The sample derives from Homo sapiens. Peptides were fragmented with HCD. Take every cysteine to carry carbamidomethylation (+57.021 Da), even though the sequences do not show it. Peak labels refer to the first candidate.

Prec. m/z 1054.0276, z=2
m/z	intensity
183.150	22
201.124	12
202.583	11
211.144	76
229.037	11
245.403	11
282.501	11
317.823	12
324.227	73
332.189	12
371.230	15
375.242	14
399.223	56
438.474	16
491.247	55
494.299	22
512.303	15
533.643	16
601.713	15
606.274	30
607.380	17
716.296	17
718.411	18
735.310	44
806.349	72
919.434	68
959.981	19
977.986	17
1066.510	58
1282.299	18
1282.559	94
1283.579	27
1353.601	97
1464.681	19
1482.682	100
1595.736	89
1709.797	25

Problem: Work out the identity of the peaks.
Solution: int. PL-CO (183.150); int. PL (211.144); int. PLL (324.227); a4 (371.230); b4 (399.223); y4 (491.247); b5-H2O (494.299); b5 (512.303); y5 (606.274); b6-H2O (607.380); y6 (735.310); y7 (806.349); y8 (919.434); y17^2 (959.981); y9 (1066.510); y11 (1282.559); y12 (1353.601); y13 (1482.682); y14 (1595.736)

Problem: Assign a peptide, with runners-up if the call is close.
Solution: STPLLLEASEFLAEDSQEK 99%

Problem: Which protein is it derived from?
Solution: UDP-glucose:glycoprotein glucosyltransferase 1 (UGGT1, Q9NYU2), residues 57 to 75.

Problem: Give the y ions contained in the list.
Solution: y4, y5, y6, y7, y8, y9, y11, y12, y13, y14 and y17.